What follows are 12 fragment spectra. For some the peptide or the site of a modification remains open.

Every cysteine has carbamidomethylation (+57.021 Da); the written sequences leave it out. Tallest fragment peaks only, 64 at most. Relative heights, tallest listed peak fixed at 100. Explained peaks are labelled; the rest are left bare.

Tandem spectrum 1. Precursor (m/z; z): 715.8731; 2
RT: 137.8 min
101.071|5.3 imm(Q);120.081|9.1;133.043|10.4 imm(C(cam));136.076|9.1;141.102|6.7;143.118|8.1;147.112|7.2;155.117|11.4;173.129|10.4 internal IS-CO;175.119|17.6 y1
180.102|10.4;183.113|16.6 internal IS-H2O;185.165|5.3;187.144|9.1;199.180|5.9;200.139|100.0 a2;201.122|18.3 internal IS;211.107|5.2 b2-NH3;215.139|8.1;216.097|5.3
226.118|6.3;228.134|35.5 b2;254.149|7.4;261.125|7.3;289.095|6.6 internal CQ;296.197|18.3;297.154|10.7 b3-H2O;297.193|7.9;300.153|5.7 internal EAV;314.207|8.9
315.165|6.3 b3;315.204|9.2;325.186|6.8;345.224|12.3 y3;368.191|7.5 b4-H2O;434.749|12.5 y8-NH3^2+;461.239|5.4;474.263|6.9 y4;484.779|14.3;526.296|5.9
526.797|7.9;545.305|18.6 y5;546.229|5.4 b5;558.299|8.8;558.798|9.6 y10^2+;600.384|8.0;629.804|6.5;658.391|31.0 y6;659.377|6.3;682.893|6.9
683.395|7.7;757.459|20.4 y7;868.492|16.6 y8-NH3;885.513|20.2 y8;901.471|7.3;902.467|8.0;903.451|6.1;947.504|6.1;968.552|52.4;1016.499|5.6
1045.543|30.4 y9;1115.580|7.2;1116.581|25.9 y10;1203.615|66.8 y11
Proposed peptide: NISACQVIAEAVR (prob. 0.99)
Elemental formula: C59H103N19O20S; From protein: T-complex protein 1 subunit eta (CCT7, Q99832); Residues: 25-37

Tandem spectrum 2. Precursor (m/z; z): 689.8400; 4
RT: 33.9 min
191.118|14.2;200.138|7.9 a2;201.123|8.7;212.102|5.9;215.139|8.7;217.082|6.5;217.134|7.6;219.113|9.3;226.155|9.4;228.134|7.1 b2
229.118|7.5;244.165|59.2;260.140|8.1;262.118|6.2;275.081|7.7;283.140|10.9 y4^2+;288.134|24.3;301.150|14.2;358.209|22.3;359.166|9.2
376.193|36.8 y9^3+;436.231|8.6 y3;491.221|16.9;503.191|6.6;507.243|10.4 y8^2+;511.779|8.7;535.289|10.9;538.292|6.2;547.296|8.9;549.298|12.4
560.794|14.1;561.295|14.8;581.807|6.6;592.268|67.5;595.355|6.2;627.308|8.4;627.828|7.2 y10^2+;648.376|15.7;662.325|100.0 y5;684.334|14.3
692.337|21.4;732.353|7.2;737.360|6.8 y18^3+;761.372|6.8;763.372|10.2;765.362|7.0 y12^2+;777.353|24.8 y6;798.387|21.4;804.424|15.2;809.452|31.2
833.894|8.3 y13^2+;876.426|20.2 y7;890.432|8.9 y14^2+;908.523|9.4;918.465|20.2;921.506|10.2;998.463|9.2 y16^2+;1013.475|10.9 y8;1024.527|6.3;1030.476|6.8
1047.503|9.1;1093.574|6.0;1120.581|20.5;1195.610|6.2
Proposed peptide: (+42.01)-KGTFATLSELHCDKLHVDPENFR (prob. 0.98)
Elemental formula: C121H186N34O38S; From protein: Hemoglobin subunit beta (HBB, P68871); Residues: 83-105
Probably mixed in: VAMKHPSAVTACNLDLENLVTDSNR [z=4] - y4 = 491.221, y5 = 592.268, y7 = 804.424, y8 = 918.465, y9 = 1047.503

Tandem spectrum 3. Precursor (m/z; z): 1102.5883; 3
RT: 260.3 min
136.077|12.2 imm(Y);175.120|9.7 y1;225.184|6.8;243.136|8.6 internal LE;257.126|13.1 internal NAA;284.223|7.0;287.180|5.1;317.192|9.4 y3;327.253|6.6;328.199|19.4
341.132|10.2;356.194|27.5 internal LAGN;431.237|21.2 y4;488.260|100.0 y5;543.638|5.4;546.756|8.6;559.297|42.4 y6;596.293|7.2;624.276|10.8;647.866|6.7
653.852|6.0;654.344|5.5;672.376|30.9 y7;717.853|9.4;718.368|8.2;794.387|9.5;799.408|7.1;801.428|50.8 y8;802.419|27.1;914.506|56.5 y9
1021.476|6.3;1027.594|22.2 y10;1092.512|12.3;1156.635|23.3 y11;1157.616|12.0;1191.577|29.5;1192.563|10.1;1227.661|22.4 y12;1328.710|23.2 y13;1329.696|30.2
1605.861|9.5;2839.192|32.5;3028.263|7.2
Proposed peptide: AERVGAGAPVYM(+15.99)AAVLEYLTAEILELAGNAAR (prob. 0.90)
Elemental formula: C146H237N39O46S

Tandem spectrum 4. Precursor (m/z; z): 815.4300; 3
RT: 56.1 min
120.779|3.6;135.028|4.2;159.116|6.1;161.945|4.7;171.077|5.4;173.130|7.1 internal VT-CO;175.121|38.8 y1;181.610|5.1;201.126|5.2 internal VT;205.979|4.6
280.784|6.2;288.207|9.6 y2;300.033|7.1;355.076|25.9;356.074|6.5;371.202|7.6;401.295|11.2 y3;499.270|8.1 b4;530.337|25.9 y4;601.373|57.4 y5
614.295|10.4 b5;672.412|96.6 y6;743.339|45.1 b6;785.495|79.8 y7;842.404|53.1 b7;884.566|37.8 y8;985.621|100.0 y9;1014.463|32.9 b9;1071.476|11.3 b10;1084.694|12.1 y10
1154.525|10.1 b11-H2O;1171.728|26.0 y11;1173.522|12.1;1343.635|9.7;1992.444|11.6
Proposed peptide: RVQDDEVGDGTTSVTVLAAELLR (prob. 0.99)
Elemental formula: C102H174N30O39; From protein: T-complex protein 1 subunit beta (CCT2, P78371); Residues: 89-111

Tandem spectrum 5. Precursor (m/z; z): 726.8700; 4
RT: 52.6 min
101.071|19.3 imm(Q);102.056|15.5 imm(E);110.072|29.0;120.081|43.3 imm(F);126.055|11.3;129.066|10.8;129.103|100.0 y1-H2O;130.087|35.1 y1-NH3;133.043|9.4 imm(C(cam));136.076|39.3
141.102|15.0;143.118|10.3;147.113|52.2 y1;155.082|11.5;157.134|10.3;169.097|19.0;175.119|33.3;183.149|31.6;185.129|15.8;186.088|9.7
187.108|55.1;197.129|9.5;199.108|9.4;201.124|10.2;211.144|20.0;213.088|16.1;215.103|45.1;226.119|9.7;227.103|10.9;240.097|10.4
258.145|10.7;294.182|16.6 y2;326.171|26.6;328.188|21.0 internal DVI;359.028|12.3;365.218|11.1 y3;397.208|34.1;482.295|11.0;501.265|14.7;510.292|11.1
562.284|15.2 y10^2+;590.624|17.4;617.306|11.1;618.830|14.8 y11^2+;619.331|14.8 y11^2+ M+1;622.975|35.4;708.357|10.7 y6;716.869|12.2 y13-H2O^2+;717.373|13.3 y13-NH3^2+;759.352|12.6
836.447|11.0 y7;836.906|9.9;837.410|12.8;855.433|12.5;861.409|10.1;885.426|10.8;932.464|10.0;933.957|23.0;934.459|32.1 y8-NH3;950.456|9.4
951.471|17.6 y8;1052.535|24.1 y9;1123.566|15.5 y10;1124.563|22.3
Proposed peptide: (+42.01)-MELQDCALPLLKDVIATDKEDVAFK (prob. 0.90)
Elemental formula: C128H210N30O42S2; From protein: Malate dehydrogenase, cytoplasmic (MDH1, P40925); Residues: 55-79

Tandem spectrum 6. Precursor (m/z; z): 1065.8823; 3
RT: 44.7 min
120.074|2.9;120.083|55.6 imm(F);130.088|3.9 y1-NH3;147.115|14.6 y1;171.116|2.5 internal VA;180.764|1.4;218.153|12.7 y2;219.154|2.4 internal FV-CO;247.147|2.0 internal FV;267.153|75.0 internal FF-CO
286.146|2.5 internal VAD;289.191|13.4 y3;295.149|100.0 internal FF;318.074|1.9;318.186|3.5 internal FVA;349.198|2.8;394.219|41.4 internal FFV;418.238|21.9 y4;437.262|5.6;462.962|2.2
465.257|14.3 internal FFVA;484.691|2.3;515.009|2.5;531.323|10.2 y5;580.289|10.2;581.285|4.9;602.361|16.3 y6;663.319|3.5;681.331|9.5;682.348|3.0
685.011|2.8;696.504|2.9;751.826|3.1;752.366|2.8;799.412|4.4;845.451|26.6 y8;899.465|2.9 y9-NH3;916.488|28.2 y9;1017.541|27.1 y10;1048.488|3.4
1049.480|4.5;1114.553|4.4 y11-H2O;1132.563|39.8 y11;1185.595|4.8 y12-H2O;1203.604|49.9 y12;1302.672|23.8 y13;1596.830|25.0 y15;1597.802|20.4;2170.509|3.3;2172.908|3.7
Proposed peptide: SKKLMSDNGVRVQRFFVADTANEALEAAK (prob. 0.90)
Elemental formula: C138H227N41O44S; From protein: Succinate--CoA ligase [GDP-forming] subunit beta, mitochondrial (SUCLG2, Q96I99); Residues: 45-73

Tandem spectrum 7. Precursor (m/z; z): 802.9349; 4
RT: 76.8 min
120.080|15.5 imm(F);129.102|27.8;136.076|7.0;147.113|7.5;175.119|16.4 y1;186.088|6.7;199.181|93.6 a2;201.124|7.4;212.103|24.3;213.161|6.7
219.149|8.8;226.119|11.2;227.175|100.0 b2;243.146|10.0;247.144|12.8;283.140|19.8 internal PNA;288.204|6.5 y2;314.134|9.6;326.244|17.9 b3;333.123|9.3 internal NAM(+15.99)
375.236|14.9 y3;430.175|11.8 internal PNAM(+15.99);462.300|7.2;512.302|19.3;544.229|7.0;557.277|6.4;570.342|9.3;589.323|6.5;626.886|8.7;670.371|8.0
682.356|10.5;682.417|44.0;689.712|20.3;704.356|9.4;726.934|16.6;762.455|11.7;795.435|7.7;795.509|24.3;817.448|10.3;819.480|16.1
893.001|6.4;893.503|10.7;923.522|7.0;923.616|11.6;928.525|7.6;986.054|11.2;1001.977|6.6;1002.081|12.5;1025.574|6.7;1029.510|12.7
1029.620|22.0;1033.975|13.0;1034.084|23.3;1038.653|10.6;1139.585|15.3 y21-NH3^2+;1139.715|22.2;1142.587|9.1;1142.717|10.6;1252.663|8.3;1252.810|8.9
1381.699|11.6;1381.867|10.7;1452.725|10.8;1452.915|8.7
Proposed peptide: LLVFANKQDLPNAM(+15.99)NAAEITDKLGLHSLR (prob. 0.90)
Elemental formula: C141H234N40O43S

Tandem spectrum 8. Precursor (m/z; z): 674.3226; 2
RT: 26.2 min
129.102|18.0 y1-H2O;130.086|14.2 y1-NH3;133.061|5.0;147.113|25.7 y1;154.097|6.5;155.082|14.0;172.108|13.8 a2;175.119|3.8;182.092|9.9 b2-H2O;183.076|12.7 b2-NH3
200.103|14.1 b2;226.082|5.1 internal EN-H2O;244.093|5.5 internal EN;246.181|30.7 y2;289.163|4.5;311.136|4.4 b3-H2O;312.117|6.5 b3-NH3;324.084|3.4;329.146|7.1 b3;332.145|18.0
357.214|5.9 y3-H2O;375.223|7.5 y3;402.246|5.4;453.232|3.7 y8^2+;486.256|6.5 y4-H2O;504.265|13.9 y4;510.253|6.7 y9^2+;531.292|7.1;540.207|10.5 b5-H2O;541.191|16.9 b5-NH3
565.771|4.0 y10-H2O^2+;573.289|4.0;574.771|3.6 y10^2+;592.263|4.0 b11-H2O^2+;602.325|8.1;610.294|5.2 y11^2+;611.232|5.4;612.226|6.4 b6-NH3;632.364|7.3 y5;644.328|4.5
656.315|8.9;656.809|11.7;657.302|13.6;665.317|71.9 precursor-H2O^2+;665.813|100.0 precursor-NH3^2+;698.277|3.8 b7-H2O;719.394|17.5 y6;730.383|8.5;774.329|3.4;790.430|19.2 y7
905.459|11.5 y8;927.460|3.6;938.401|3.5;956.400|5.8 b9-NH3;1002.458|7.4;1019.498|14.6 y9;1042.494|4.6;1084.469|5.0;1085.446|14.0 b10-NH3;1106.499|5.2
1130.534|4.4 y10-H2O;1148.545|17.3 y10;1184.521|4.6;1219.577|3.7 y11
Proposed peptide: QAENDASKEEVK (prob. 0.99)
Elemental formula: C54H90N16O24; From protein: Kinesin-1 heavy chain (KIF5B, P33176); Residues: 478-489

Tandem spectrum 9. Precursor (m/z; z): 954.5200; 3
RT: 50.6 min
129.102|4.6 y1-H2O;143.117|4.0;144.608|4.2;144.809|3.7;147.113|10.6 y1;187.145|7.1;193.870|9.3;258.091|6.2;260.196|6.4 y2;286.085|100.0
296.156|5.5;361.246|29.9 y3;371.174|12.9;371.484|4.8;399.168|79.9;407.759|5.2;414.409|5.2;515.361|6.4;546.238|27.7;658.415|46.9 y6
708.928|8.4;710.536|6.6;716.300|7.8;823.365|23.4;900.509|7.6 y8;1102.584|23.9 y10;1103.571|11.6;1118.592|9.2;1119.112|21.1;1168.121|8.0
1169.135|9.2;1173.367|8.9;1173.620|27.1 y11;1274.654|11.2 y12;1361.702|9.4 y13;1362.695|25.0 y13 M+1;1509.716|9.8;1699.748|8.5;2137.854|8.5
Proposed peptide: RNTVVPTKKSQIFSTASDNQPTVTIK isolated at M+1 (prob. 0.50); alternatively RN(+0.98)TVVPTKKSQIFSTASDNQPTVTIK (prob. 0.25); alternatively RNTVVPTKKSQ(+0.98)IFSTASDNQPTVTIK (prob. 0.15)
From protein: Endoplasmic reticulum chaperone BiP (HSPA5, P11021); Residues: 439-464

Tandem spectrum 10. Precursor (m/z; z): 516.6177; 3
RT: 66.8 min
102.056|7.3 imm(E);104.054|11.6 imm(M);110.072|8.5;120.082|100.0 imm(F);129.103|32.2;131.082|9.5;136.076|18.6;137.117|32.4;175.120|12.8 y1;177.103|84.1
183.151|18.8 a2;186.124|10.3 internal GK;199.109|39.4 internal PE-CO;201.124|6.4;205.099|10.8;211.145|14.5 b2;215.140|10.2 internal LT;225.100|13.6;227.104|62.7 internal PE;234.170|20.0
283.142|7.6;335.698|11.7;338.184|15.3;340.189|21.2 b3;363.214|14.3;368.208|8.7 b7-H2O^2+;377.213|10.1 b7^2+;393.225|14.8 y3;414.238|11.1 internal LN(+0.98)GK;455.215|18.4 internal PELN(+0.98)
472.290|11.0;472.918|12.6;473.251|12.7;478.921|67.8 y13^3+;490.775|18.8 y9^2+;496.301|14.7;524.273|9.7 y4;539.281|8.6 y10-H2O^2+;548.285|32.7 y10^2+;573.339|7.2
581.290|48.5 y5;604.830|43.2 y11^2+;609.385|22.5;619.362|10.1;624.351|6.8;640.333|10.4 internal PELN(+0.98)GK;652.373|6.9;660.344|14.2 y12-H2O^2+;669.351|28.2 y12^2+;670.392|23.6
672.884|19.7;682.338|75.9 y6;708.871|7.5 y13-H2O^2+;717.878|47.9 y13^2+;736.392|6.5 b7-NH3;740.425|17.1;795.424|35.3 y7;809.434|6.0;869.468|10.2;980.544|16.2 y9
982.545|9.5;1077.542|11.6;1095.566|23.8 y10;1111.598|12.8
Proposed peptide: IPELN(+0.98)GKLTGMAFR (prob. 0.99)
Elemental formula: C69H114N18O20S; From protein: Glyceraldehyde-3-phosphate dehydrogenase (GAPDH, P04406); Residues: 221-234

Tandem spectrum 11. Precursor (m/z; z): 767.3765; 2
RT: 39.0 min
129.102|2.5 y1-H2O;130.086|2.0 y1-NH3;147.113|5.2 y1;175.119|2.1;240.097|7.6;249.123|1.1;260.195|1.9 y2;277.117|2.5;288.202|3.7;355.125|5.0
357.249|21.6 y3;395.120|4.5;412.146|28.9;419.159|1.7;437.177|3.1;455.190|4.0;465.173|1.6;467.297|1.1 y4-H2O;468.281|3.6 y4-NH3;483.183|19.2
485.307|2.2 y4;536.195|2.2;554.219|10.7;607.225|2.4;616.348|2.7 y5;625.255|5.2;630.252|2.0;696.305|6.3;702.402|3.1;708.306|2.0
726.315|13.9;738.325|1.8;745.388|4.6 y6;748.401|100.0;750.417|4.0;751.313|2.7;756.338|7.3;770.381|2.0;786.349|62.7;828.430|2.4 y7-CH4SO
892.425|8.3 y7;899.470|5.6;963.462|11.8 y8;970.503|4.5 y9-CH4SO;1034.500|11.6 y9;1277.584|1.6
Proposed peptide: KAQDGAAM(+15.99)EMQPLK (prob. 0.98)
Elemental formula: C63H108N18O22S2; From protein: Plasma membrane calcium-transporting ATPase 1 (ATP2B1, P20020); Residues: 324-337

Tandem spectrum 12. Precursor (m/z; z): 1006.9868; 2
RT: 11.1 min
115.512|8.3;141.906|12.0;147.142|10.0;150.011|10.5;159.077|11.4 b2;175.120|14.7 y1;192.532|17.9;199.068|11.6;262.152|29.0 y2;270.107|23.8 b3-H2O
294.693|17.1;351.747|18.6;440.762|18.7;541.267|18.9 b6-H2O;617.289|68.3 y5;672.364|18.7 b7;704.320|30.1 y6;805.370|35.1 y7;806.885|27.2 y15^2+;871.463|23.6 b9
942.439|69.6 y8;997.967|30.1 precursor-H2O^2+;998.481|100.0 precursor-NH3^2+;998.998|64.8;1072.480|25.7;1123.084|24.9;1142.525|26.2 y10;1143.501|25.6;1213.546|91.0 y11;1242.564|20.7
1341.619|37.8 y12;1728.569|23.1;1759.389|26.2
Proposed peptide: ASELSALQAAEHTSPEESR (prob. 0.99)
Elemental formula: C82H133N25O34; From protein: BEN domain-containing protein 7 (BEND7, Q8N7W2); Residues: 247-265

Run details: Organism: Homo sapiens. Fragmentation was carried out by HCD.